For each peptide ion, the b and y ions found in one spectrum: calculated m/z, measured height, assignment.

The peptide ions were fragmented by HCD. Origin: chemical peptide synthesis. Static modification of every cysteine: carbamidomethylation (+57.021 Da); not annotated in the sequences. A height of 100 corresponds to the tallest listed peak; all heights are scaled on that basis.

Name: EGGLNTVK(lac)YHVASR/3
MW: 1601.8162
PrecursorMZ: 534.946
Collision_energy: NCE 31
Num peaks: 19
175.119 72 y(1)
187.071 7 b(2)
244.093 25 b(3)
262.151 100 y(2)
333.188 41 y(3)
366.693 8 y(6)++
432.257 16 y(4)
436.230 13 b(8)++
466.751 44 y(7)++
516.285 31 y(8)++
566.809 67 y(9)++
569.315 39 y(5)
586.291 6 b(10)++
623.831 44 y(10)++
732.379 54 y(6)
737.394 5 y(13)++
871.452 1 b(8)
932.495 69 y(7)
1031.563 12 y(8)

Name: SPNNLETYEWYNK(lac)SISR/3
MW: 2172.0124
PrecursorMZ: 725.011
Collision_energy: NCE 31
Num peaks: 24
175.119 100 y(1)
185.092 11 b(2)
262.151 52 y(2)
299.135 1 b(3)
331.695 6 y(5)++
375.235 11 y(3)
388.717 4 y(6)++
413.178 3 b(4)
462.267 58 y(4)
526.262 27 b(5)
563.288 3 y(8)++
655.305 11 b(6)
662.383 34 y(5)
756.352 12 b(7)
776.426 75 y(6)
856.384 4 b(13)++
919.416 10 b(8)
937.950 10 y(14)++
939.489 41 y(7)
1048.458 11 b(9)
1125.569 11 y(8)
1234.537 5 b(10)
1254.611 2 y(9)
1417.675 2 y(10)

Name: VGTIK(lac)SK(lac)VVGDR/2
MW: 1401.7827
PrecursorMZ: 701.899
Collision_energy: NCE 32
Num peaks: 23
157.097 32 b(2)
175.119 36 y(1)
258.145 33 b(3)
290.146 6 y(2)
347.167 40 y(3)
371.229 5 b(4)
446.236 27 y(4)
516.788 15 y(8)++
545.304 23 y(5)
571.345 4 b(5)
573.330 4 y(9)++
614.843 5 b(11)++
652.364 1 y(11)++
658.377 4 b(6)
745.420 21 y(6)
832.452 100 y(7)
858.493 2 b(7)
957.562 1 b(8)
1032.568 78 y(8)
1056.630 1 b(9)
1145.652 11 y(9)
1246.700 2 y(10)
1303.722 7 y(11)

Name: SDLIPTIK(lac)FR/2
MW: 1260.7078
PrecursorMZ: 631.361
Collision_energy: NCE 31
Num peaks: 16
175.119 8 y(1)
203.066 11 b(2)
316.150 54 b(3)
322.187 2 y(2)
417.248 18 y(6)++
429.234 5 b(4)
473.790 2 y(7)++
522.303 2 y(3)
544.305 1 b(9)++
627.335 1 b(6)
635.388 4 y(4)
736.435 5 y(5)
740.419 1 b(7)
833.488 100 y(6)
946.572 4 y(7)
1059.656 1 y(8)

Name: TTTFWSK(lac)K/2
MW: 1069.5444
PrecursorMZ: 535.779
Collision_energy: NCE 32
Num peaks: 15
147.113 66 y(1)
203.103 68 b(2)
304.150 8 b(3)
310.674 3 y(4)++
347.229 39 y(2)
384.208 23 y(5)++
434.261 92 y(3)
434.732 1 y(6)++
451.219 95 b(4)
620.340 100 y(4)
637.298 5 b(5)
767.409 64 y(5)
868.456 94 y(6)
924.446 4 b(7)
969.504 12 y(7)

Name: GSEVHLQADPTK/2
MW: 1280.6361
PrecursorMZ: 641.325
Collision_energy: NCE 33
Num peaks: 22
145.061 6 b(2)
147.113 33 y(1)
248.160 21 y(2)
274.103 16 b(3)
345.213 100 y(3)
373.172 5 b(4)
455.243 14 y(8)++
460.240 6 y(4)
504.777 6 y(9)++
510.231 29 b(5)
531.277 9 y(5)
569.299 2 y(10)++
612.815 3 y(11)++
623.315 30 b(6)
659.336 19 y(6)
751.373 11 b(7)
772.420 33 y(7)
822.410 10 b(8)
909.479 38 y(8)
937.437 55 b(9)
1008.547 7 y(9)
1135.538 2 b(11)